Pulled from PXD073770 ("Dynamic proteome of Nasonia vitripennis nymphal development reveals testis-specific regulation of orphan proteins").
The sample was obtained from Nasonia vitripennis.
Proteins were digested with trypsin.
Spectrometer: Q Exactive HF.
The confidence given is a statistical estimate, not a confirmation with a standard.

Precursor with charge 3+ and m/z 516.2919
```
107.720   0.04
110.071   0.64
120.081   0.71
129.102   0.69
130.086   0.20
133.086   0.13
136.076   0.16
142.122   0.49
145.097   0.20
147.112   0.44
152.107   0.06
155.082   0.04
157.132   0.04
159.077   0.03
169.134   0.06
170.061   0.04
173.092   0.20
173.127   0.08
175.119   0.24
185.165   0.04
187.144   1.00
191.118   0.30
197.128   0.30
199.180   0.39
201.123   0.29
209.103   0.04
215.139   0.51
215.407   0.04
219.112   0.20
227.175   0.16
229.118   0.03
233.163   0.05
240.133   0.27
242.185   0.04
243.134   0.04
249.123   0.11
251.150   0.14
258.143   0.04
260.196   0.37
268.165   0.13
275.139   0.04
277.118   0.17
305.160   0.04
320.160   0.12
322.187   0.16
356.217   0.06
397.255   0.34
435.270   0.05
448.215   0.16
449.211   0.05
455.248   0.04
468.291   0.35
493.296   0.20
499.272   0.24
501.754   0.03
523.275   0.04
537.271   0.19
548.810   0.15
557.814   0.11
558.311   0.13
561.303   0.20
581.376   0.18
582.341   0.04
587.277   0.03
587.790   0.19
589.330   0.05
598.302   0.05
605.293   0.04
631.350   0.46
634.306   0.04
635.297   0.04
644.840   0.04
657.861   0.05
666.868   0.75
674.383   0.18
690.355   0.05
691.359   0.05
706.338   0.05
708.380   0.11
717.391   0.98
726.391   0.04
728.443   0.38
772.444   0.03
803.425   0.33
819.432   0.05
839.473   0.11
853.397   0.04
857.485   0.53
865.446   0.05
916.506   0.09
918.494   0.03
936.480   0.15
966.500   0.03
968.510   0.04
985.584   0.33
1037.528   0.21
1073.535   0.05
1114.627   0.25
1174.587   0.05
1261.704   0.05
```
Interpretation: ITAFEKEFLAHIK (secure)
Mods: none
Matched intensity: 70%
Cleavages seen: 12 of 12
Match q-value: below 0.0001
Source protein: ATP synthase subunit alpha (100118763, A0A7M6UW39)
Location: 497-509
Observed mass: 1545.854 Da
Stretches of unproven order: none
Fragment ions: 110.071 is imm. H, 120.081 is imm. F, 129.102 is y1-H2O, 130.086 is y1-NH3, 145.097 is int. TA-CO, 147.112 is y1, 155.082 is int. TA-H2O, 173.092 is int. TA, 187.144 is a2, 191.118 is int. AF-CO, 197.128 is b2-H2O, 209.103 is int. AH, 215.139 is b2, 219.112 is int. AF, 240.133 is int. EK-H2O, 242.185 is y2-H2O, 249.123 is int. FE-CO, 251.150 is int. HI, 258.143 is int. EK, 260.196 is y2, 268.165 is b3-H2O, 277.118 is int. FE, 320.160 is int. TAF, 322.187 is int. LAH, 356.217 is y6-NH3++, 397.255 is y3, 435.270 is int. LAHI, 468.291 is y4, 493.296 is y8++, 548.810 is y9-H2O++, 557.814 is y9++, 558.311 is y9++ M+1, 581.376 is y5, 631.350 is y10++, 657.861 is y11-H2O++, 666.868 is y11++, 708.380 is y12-H2O++, 717.391 is y12++, 728.443 is y6, 819.432 is b7, 839.473 is y7-H2O, 857.485 is y7, 966.500 is b8, 985.584 is y8, 1114.627 is y9, 1261.704 is y10